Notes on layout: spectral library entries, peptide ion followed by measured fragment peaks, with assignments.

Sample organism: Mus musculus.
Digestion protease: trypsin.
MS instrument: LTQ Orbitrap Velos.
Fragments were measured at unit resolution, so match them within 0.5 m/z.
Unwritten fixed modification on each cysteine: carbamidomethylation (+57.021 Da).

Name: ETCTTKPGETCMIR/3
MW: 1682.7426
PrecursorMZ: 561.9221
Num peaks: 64
185.1 1
321.9 1
329.0 4
340.7 2 y5(2+)
355.1 4
365.1 1
373.0 3 b3-H2O
383.1 4
419.2 2
442.0 1
456.2 1
462.2 1
473.3 2
474.1 3
479.4 3
482.3 17 y8(2+)
483.2 1
485.2 17 y12(3+)
486.0 1
490.9 1
495.6 1
496.2 1
513.5 5
519.7 37
525.5 2
526.3 2
527.6 1
529.8 9
533.2 2
534.3 2
535.3 3
537.4 1
538.4 1
539.1 4
540.1 1
543.9 28
544.8 5
546.3 24 y9(2+)
547.3 3
548.6 1
550.0 100
550.9 2
552.5 7
553.3 9 b10(2+)
575.1 4 b5-H2O
579.2 3 y4
587.8 2
596.9 29 y10(2+)
597.8 2
638.3 2
644.3 2
646.3 1
647.4 30 y11(2+)
648.3 5
654.2 21
660.3 2
680.2 2 y5
681.2 2
687.2 20
703.2 1
706.1 10
727.4 13 y12(2+)
728.2 2
963.3 1
Match probability: 99%